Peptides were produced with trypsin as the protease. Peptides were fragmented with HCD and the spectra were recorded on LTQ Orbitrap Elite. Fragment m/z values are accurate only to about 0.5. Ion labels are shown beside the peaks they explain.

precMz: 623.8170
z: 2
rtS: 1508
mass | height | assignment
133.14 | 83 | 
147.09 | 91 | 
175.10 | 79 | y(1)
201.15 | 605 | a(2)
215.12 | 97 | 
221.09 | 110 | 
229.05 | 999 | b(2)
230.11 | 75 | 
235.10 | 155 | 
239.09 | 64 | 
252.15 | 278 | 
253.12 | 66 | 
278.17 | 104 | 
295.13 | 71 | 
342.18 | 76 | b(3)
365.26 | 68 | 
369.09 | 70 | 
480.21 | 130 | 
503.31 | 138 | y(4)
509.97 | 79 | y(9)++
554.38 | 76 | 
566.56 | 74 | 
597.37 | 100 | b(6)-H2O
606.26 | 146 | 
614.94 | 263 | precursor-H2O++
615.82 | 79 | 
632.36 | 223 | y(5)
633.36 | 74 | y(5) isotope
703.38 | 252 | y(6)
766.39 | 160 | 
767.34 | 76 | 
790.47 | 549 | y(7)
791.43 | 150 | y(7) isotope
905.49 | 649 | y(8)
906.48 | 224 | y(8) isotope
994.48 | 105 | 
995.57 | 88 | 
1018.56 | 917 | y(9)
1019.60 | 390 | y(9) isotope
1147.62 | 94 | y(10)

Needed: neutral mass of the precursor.
Computed: 1245.619 Da. Method: (m/z − 1.00728) × 2.

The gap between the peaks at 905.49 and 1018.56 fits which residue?
Between the peaks lies a gap of 113.07, matching leucine or isoleucine (L/I), for which the residue mass is 113.08.

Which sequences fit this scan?
VELDSAENTLR [confident]

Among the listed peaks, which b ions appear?
b2 and b3.

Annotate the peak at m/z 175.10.
Identity of m/z 175.10: y(1) - the last residue (R), charge 1+.

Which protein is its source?
Efflux transporter, RND family, MFP subunit (Ccel_0468, B8I6F8, Ruminiclostridium cellulolyticum), residues 172 to 182.